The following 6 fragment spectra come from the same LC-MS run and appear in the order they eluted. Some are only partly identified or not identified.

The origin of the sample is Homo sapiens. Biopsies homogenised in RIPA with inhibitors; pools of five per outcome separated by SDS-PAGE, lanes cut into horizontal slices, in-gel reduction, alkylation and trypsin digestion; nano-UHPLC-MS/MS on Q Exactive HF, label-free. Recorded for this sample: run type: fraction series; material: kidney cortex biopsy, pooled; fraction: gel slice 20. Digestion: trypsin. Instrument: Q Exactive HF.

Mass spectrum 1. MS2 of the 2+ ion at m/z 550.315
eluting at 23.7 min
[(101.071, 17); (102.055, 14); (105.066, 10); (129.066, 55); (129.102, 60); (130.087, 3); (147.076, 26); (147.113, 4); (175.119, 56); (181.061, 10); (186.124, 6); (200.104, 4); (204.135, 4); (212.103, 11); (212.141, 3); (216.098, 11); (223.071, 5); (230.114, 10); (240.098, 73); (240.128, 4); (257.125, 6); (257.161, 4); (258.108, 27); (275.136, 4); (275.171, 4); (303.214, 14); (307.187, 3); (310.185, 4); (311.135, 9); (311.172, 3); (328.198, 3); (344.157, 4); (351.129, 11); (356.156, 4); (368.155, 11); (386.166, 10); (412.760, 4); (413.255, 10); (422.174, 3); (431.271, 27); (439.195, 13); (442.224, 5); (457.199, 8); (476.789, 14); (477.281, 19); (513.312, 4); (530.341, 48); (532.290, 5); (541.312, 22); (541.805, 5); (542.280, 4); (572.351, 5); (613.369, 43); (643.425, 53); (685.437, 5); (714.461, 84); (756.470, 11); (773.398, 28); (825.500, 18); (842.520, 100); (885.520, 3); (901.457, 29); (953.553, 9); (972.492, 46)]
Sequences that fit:
1) (ac)-SQQALVQKR - 0.90
Fragment assignments:
[(101.071, 17) = imm(Q); (102.055, 14) = a1; (105.066, 10) = ?; (129.066, 55) = ?; (129.102, 60) = ?; (130.087, 3) = ?; (147.076, 26) = ?; (147.113, 4) = ?; (175.119, 56) = y1; (181.061, 10) = ?; (186.124, 6) = ?; (200.104, 4) = int. QA; (204.135, 4) = ?; (212.103, 11) = ?; (212.141, 3) = ?; (216.098, 11) = ?; (223.071, 5) = ?; (230.114, 10) = a2; (240.098, 73) = b2-H2O; (240.128, 4) = ?; (257.125, 6) = int. QQ; (257.161, 4) = y4-NH3++; (258.108, 27) = b2; (275.136, 4) = ?; (275.171, 4) = ?; (303.214, 14) = y2; (307.187, 3) = ?; (310.185, 4) = ?; (311.135, 9) = ?; (311.172, 3) = ?; (328.198, 3) = ?; (344.157, 4) = ?; (351.129, 11) = ?; (356.156, 4) = ?; (368.155, 11) = b3-H2O; (386.166, 10) = b3; (412.760, 4) = ?; (413.255, 10) = ?; (422.174, 3) = ?; (431.271, 27) = y3; (439.195, 13) = b4-H2O; (442.224, 5) = ?; (457.199, 8) = b4; (476.789, 14) = ?; (477.281, 19) = y8-NH3++; (513.312, 4) = y4-NH3; (530.341, 48) = y4; (532.290, 5) = ?; (541.312, 22) = p-H2O++; (541.805, 5) = p-NH3++; (542.280, 4) = ?; (572.351, 5) = ?; (613.369, 43) = ?; (643.425, 53) = y5; (685.437, 5) = ?; (714.461, 84) = y6; (756.470, 11) = ?; (773.398, 28) = ?; (825.500, 18) = y7-NH3; (842.520, 100) = y7; (885.520, 3) = ?; (901.457, 29) = ?; (953.553, 9) = y8-NH3; (972.492, 46) = ?]

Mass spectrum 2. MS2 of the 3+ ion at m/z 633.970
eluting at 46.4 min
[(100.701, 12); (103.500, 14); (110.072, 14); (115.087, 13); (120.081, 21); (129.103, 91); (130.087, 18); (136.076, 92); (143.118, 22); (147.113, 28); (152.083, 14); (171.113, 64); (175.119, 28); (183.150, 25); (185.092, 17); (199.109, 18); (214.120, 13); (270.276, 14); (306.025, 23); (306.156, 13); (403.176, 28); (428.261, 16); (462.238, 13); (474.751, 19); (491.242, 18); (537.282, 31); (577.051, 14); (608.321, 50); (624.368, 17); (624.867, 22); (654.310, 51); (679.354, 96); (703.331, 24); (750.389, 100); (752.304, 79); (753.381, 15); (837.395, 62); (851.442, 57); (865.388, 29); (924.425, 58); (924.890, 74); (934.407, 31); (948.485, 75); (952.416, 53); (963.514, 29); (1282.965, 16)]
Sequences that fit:
1) MRN(deam)GYELSPTAAANFTR - 0.95
Fragment assignments:
[(100.701, 12) = ?; (103.500, 14) = ?; (110.072, 14) = ?; (115.087, 13) = ?; (120.081, 21) = imm(F); (129.103, 91) = ?; (130.087, 18) = ?; (136.076, 92) = imm(Y); (143.118, 22) = ?; (147.113, 28) = ?; (152.083, 14) = ?; (171.113, 64) = int. PT-CO; (175.119, 28) = y1; (183.150, 25) = ?; (185.092, 17) = int. SP; (199.109, 18) = int. PT; (214.120, 13) = int. AAA; (270.276, 14) = ?; (306.025, 23) = ?; (306.156, 13) = ?; (403.176, 28) = b3; (428.261, 16) = ?; (462.238, 13) = ?; (474.751, 19) = y9++; (491.242, 18) = ?; (537.282, 31) = y4; (577.051, 14) = ?; (608.321, 50) = y5; (624.368, 17) = ?; (624.867, 22) = ?; (654.310, 51) = ?; (679.354, 96) = y6; (703.331, 24) = ?; (750.389, 100) = y7; (752.304, 79) = b6; (753.381, 15) = ?; (837.395, 62) = a7; (851.442, 57) = y8; (865.388, 29) = b7; (924.425, 58) = a8; (924.890, 74) = ?; (934.407, 31) = b8-H2O; (948.485, 75) = y9; (952.416, 53) = b8; (963.514, 29) = ?; (1282.965, 16) = ?]

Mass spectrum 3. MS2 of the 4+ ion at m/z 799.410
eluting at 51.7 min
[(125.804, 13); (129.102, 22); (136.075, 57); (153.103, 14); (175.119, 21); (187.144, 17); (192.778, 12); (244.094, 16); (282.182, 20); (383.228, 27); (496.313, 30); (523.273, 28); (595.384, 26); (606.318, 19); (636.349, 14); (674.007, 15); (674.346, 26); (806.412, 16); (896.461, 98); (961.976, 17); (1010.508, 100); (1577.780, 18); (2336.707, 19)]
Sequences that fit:
1) TPALIVYGDQDPMGQTSFEHLKQLPNHR with an M+2 precursor - 0.90
Fragment assignments:
[(125.804, 13) = ?; (129.102, 22) = ?; (136.075, 57) = imm(Y); (153.103, 14) = ?; (175.119, 21) = y1; (187.144, 17) = ?; (192.778, 12) = ?; (244.094, 16) = int. DQ; (282.182, 20) = int. PAL; (383.228, 27) = b4; (496.313, 30) = b5; (523.273, 28) = y4; (595.384, 26) = b6; (606.318, 19) = ?; (636.349, 14) = y5; (674.007, 15) = y17+++; (674.346, 26) = y17+++ 13C; (806.412, 16) = ?; (896.461, 98) = y15++; (961.976, 17) = y16++; (1010.508, 100) = y17++; (1577.780, 18) = ?; (2336.707, 19) = ?]

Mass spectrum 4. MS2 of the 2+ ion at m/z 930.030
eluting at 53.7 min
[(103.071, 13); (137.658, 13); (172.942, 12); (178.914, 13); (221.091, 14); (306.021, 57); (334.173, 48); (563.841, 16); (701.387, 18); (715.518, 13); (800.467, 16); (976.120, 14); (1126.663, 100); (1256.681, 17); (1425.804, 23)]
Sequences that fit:
1) YGLVGLEPTKVALNVER with an M+1 precursor - 0.90
Fragment assignments:
[(103.071, 13) = ?; (137.658, 13) = ?; (172.942, 12) = ?; (178.914, 13) = ?; (221.091, 14) = b2; (306.021, 57) = ?; (334.173, 48) = b3; (563.841, 16) = y10++; (701.387, 18) = y6; (715.518, 13) = ?; (800.467, 16) = y7; (976.120, 14) = ?; (1126.663, 100) = y10; (1256.681, 17) = ?; (1425.804, 23) = y13]

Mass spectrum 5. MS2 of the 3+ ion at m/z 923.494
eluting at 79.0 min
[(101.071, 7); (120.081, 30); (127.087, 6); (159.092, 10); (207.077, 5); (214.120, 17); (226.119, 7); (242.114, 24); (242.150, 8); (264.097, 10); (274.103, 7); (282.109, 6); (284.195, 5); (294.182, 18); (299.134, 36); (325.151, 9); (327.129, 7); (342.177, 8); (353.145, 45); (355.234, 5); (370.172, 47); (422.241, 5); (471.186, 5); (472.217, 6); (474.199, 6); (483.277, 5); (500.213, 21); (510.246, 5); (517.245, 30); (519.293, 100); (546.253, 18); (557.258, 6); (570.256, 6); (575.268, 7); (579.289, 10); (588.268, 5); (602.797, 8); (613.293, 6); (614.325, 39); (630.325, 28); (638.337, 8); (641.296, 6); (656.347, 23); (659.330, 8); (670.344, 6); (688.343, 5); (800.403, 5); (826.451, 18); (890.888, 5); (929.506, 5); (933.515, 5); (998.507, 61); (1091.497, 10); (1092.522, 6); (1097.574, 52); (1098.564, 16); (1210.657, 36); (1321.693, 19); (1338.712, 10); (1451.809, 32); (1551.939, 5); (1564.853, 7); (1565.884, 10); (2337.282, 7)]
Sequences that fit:
1) (+26)-QSGAFLSTSEGLILQLVGDAVHPQFK - 0.90
Fragment assignments:
[(101.071, 7) = imm(Q); (120.081, 30) = imm(F); (127.087, 6) = a1; (159.092, 10) = ?; (207.077, 5) = ?; (214.120, 17) = a2; (226.119, 7) = int. PQ; (242.114, 24) = b2; (242.150, 8) = int. LQ; (264.097, 10) = ?; (274.103, 7) = int. SEG; (282.109, 6) = b3-NH3; (284.195, 5) = int. GLI; (294.182, 18) = y2; (299.134, 36) = b3; (325.151, 9) = ?; (327.129, 7) = ?; (342.177, 8) = a4; (353.145, 45) = b4-NH3; (355.234, 5) = int. ILQ; (370.172, 47) = b4; (422.241, 5) = y3; (471.186, 5) = ?; (472.217, 6) = ?; (474.199, 6) = ?; (483.277, 5) = ?; (500.213, 21) = b5-NH3; (510.246, 5) = int. HPQF; (517.245, 30) = b5; (519.293, 100) = y4; (546.253, 18) = ?; (557.258, 6) = ?; (570.256, 6) = ?; (575.268, 7) = ?; (579.289, 10) = ?; (588.268, 5) = ?; (602.797, 8) = ?; (613.293, 6) = b6-NH3; (614.325, 39) = ?; (630.325, 28) = b6; (638.337, 8) = ?; (641.296, 6) = ?; (656.347, 23) = y5; (659.330, 8) = ?; (670.344, 6) = ?; (688.343, 5) = ?; (800.403, 5) = b8-H2O; (826.451, 18) = y7; (890.888, 5) = ?; (929.506, 5) = ?; (933.515, 5) = ?; (998.507, 61) = y9; (1091.497, 10) = b11; (1092.522, 6) = ?; (1097.574, 52) = y10; (1098.564, 16) = ?; (1210.657, 36) = y11; (1321.693, 19) = y12-NH3; (1338.712, 10) = y12; (1451.809, 32) = y13; (1551.939, 5) = ?; (1564.853, 7) = ?; (1565.884, 10) = ?; (2337.282, 7) = ?]

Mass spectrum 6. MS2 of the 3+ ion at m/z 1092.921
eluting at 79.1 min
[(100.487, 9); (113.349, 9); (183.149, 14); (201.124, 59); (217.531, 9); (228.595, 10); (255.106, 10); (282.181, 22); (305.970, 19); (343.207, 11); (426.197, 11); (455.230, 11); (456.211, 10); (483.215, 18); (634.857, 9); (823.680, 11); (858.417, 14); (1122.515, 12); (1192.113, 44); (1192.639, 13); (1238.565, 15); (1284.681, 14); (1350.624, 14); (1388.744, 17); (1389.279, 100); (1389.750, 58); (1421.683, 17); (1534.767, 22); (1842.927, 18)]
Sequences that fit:
1) DLGGSAPLAIGLSVALGHLLAIDYTGC(pam)GINPAR - 0.35
Fragment assignments:
[(100.487, 9) = ?; (113.349, 9) = ?; (183.149, 14) = ?; (201.124, 59) = a2; (217.531, 9) = ?; (228.595, 10) = ?; (255.106, 10) = ?; (282.181, 22) = int. APL; (305.970, 19) = ?; (343.207, 11) = y3; (426.197, 11) = ?; (455.230, 11) = ?; (456.211, 10) = ?; (483.215, 18) = b6-H2O; (634.857, 9) = ?; (823.680, 11) = ?; (858.417, 14) = y8; (1122.515, 12) = y10; (1192.113, 44) = ?; (1192.639, 13) = ?; (1238.565, 15) = ?; (1284.681, 14) = ?; (1350.624, 14) = y12; (1388.744, 17) = y27++; (1389.279, 100) = ?; (1389.750, 58) = ?; (1421.683, 17) = y13; (1534.767, 22) = y14; (1842.927, 18) = ?]